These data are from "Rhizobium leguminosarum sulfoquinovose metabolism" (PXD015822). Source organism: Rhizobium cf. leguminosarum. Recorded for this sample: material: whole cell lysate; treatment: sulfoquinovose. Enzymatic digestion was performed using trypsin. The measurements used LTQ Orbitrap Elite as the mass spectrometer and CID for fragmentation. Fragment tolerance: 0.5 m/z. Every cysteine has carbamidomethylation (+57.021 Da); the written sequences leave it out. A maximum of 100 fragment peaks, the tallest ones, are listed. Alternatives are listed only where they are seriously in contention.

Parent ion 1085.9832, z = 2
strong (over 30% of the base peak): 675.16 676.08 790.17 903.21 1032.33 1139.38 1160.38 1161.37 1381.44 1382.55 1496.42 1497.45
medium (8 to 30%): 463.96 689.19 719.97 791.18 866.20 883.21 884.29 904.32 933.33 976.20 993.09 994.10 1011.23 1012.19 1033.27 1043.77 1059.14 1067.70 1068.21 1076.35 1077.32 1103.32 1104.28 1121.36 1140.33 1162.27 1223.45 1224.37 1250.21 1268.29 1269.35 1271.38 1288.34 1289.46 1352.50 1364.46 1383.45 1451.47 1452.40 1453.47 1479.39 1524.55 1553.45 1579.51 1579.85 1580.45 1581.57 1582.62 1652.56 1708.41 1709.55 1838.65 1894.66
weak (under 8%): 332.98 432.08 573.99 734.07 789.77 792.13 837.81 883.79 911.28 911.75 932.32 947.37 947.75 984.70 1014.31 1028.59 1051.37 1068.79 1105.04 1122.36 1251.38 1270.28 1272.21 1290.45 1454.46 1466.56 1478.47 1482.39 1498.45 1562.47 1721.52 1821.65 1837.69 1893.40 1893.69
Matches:
  DSFLEQYQGAELDPNWMK - very likely
Modifications: none | Formula: C97H139N23O32S | Mass error: -7.3 ppm | Intensity explained: 69% | Order taken from the database: L4-E5, P14-N15, M17-K18
Fragment assignments: 463.96 is y3 | 573.99 is b5-H2O | 675.16 is y5 | 676.08 is y5 13C | 790.17 is y6 | 791.18 is y6 13C | 866.20 is b7-NH3 | 883.21 is b7 | 903.21 is y7 | 904.32 is y7 13C | 911.28 is y15^2 | 984.70 is y16^2 | 1011.23 is b8 | 1012.19 is b8 13C | 1014.31 is y8-H2O | 1028.59 is y17^2 | 1032.33 is y8 | 1033.27 is y8 13C | 1051.37 is b9-NH3 | 1068.21 is b9 | 1103.32 is y9 | 1104.28 is y9 13C | 1121.36 is b10-H2O | 1139.38 is b10 | 1140.33 is b10 13C | 1160.38 is y10 | 1161.37 is y10 13C | 1268.29 is b11 | 1269.35 is b11 13C | 1271.38 is y11-NH3 | 1272.21 is y11-NH3 13C | 1288.34 is y11 | 1289.46 is y11 13C | 1364.46 is b12-NH3 | 1381.44 is b12 | 1382.55 is b12 13C | 1451.47 is y12 | 1452.40 is y12 13C | 1478.47 is b13-H2O | 1479.39 is b13-NH3 | 1496.42 is b13 | 1497.45 is b13 13C | 1562.47 is y13-NH3 | 1579.51 is y13 | 1821.65 is y15 | 1893.69 is b16 | 1894.66 is b16 13C